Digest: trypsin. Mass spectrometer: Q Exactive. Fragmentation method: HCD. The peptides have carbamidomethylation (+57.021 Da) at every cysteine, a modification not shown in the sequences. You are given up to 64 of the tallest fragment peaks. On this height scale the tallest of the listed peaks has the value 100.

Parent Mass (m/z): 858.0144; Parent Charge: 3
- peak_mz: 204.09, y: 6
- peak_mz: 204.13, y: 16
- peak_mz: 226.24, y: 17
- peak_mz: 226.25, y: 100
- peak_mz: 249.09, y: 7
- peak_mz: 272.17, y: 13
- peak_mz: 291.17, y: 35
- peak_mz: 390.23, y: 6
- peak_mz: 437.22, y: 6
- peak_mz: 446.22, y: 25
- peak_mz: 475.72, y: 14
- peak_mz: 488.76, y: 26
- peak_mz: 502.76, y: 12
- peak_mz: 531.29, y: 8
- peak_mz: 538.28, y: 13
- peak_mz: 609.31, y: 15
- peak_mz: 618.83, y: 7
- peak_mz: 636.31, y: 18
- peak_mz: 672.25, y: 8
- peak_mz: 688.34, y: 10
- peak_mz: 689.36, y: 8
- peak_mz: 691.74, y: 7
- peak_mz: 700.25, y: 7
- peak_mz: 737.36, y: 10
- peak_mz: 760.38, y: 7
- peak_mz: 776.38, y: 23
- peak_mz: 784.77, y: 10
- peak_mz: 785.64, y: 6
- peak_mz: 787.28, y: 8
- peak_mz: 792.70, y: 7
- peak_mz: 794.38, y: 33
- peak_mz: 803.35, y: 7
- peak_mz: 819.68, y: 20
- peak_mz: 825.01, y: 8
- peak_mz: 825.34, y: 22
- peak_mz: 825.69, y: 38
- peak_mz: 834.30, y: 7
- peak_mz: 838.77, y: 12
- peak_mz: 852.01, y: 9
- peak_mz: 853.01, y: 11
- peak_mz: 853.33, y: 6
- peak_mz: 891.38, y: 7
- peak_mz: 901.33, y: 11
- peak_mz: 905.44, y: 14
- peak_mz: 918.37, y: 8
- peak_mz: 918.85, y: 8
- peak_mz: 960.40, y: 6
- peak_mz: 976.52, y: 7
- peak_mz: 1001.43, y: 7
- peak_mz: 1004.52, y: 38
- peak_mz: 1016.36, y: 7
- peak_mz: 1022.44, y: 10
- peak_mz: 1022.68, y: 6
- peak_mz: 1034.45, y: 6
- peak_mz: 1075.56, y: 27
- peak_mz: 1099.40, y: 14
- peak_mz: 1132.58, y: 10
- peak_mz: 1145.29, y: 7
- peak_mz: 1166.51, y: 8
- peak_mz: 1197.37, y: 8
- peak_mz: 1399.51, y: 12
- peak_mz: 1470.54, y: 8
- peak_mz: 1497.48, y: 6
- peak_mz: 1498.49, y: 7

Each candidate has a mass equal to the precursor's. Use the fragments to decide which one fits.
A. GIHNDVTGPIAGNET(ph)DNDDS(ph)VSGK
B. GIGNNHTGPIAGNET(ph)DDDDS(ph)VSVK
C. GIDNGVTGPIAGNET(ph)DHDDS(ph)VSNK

GIHNDVTGPIAGNET(ph)DNDDS(ph)VSGK, choice A. Compare the matched b and y ions: 19 for A, 0 for B and 0 for C.

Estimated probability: 99%
Fragment annotation:
- 1004.52: b10
- 291.17: y3
- 794.38: b8
- 1075.56: b11
- 446.22: b9++
- 636.31: b6
- 204.13: y2
- 1099.40: y10-H3PO4
- 538.28: b11++
- 502.76: b10++
- 1399.51: y13-H3PO4
- 901.33: y8
- 784.77: y14++
- 688.34: b14++
- 1132.58: b12
- 737.36: b7
- 852.01: precursor-H2O+++
- 1470.54: y14-H3PO4
- 787.28: y7
- 1197.37: y10
- 803.35: y8-H3PO4
- 1016.36: y9
- 700.25: y13-H3PO4++
- 976.52: a10
- 1498.49: y13 13C
- 390.23: y4
- 437.22: b9-H2O++
- 1497.48: y13